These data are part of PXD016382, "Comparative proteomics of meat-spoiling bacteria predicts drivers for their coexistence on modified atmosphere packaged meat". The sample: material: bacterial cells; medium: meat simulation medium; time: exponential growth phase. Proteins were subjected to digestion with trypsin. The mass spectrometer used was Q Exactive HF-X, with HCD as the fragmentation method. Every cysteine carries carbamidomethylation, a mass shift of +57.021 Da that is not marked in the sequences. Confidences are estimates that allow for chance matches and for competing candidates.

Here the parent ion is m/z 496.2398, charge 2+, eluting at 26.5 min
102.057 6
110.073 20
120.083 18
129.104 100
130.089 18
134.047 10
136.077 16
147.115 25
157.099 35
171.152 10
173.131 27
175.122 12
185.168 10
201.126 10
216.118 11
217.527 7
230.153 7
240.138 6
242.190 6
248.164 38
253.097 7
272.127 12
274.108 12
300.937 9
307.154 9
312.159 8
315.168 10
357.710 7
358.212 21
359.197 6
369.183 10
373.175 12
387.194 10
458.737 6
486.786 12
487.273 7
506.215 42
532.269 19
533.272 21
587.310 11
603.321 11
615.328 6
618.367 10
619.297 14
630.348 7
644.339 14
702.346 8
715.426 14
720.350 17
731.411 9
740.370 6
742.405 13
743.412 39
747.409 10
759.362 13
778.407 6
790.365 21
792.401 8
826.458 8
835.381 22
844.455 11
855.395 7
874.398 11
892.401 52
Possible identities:
- VGDTIKEDD	secure
PTMs: none; Chemical formula: C40H66N10O19; Calculated mass: 990.4506 Da; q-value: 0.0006; From protein: Dihydrolipoamide acetyltransferase component of pyruvate dehydrogenase complex (RAK27_16750, A0AAW9K7Y3); Residues: 26-34; Protein's organism: Carnobacterium maltaromaticum; Termini: one end was not made by the enzyme; Order not fixed by the main ion series: K6-D8
Matched peaks: imm(E) 102.06, a2 129.10, y1 134.05, b2 157.10, b3 272.13, internal GDT 274.11, b4 373.18, internal GDTI 387.19, y4 506.22, y5 619.30, y6-H2O 702.35, y6 720.35, y7 835.38, y8-H2O 874.40, y8 892.40